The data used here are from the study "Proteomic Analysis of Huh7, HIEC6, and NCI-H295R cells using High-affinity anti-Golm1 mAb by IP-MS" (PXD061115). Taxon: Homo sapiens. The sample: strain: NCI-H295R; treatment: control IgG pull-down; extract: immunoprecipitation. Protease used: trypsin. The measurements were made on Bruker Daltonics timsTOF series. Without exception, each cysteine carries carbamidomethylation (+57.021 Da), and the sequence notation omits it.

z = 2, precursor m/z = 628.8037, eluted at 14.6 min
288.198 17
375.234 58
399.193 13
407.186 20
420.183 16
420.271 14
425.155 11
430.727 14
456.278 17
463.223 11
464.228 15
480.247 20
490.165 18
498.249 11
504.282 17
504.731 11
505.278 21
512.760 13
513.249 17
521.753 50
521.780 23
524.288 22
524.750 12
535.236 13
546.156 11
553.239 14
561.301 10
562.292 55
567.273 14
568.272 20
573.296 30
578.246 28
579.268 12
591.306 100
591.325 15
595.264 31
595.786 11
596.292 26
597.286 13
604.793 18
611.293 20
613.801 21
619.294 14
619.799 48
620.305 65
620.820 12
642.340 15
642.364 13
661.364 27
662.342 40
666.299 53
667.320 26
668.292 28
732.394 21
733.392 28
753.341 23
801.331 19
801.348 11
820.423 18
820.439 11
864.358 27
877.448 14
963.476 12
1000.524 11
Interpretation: VDKLDASESLR and an aluminium ion in place of three protons (+23.958 Da), position not fixed by the fragments
Est. probability: 90%
Also possible: none close
Assigned peaks:
288.198 y2
375.234 y3
504.282 y4
591.306 y5
662.342 y6
801.331 y7
521.753 y9++
579.268 y10++
456.278 b4
595.264 b5
666.299 b6
753.341 b7
573.296 y5-H2O
512.760 y9-H2O++
513.249 y9-NH3++
578.246 b5-NH3
864.358 b8-H2O
619.799 parent-H2O++
620.305 parent-H2O++ iso1